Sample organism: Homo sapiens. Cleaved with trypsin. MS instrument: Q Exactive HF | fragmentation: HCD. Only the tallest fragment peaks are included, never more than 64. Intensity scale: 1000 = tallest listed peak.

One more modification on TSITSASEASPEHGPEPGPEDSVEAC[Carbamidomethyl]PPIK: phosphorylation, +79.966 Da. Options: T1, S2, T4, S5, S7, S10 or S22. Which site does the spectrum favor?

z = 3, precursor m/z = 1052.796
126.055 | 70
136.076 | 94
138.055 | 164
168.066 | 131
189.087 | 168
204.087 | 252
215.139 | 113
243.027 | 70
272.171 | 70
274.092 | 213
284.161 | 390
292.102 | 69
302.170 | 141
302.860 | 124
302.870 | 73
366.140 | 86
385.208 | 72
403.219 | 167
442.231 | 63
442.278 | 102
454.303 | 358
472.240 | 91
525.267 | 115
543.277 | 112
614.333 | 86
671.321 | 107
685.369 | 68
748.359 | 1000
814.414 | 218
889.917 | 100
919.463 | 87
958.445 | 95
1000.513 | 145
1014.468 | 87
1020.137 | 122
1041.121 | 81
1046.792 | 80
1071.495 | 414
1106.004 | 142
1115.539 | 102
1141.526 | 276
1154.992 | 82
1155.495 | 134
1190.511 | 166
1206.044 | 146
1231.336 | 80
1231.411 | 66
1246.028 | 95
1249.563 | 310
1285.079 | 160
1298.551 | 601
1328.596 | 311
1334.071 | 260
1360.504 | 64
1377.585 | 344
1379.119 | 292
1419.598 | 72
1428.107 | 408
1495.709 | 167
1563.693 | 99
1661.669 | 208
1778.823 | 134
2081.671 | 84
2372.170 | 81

Answer: S10 (TSITSASEAS[Phospho]PEHGPEPGPEDSVEAC[Carbamidomethyl]PPIK). A fit to y21^2 at 1154.992 and y22^2 at 1190.511 is obtained with S10 and not with S7. The ions y22^2 at 1190.511, y24^2 at 1298.551 and y25^2 at 1334.071 fit S10 and not S5. S10, not T4, is consistent with y24^2 at 1298.551, y25^2 at 1334.071 and y26^2 at 1377.585.

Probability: 99%
What each peak is:
189.087: b2
215.139: internal-IT
284.161: b3-18
302.170: b3
385.208: b4-18
403.219: b4
454.303: y4
472.240: b5-18
543.277: b6-18
614.333: y5
671.321: y12^2
685.369: y6
748.359: y14^2
814.414: y7
889.917: y17^2
958.445: y18^2
1000.513: y9
1014.468: b11-98
1020.137: p-98^3
1046.792: p-18^3
1071.495: y20^2
1106.004: y21-98^2
1115.539: y10
1141.526: y22-98^2
1154.992: y21^2
1155.495: y21^2 13C
1190.511: y22^2
1206.044: y23-98^2
1246.028: y23-18^2
1249.563: y24-98^2
1285.079: y25-98^2
1298.551: y24^2
1328.596: y26-98^2
1334.071: y25^2
1377.585: y26^2
1379.119: y27-98^2
1419.598: y27-17^2
1428.107: y27^2
1495.709: y14
1563.693: b16-98
1661.669: b16
1778.823: y17